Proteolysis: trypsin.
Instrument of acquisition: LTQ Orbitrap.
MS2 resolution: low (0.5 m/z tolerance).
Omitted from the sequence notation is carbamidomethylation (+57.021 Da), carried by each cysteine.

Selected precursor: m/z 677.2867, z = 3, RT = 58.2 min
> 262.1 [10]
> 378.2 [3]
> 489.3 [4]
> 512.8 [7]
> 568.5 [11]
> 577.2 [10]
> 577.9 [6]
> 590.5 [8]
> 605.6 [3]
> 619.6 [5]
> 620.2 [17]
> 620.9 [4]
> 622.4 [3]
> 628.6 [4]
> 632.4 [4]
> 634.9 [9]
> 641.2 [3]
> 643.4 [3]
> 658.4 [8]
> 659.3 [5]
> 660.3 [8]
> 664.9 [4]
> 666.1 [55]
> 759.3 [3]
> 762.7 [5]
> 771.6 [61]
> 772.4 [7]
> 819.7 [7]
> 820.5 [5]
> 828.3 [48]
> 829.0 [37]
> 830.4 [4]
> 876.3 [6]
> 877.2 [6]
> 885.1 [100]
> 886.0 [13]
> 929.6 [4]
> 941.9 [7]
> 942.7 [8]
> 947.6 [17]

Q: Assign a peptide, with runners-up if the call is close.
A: FNLNWSDEGHAHEDCAK (confidence 99%)

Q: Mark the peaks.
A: 262.1: b2, 378.2: y3, 489.3: b4, 512.8: y9^2, 568.5: y10-H2O^2, 577.2: y10^2, 590.5: y15^3, 634.9: y11^2, 658.4: b5-NH3, 759.3: y6, 771.6: y13^2, 828.3: y14^2, 830.4: y7, 885.1: y15^2, 941.9: y16^2

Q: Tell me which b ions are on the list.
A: b2 and b4.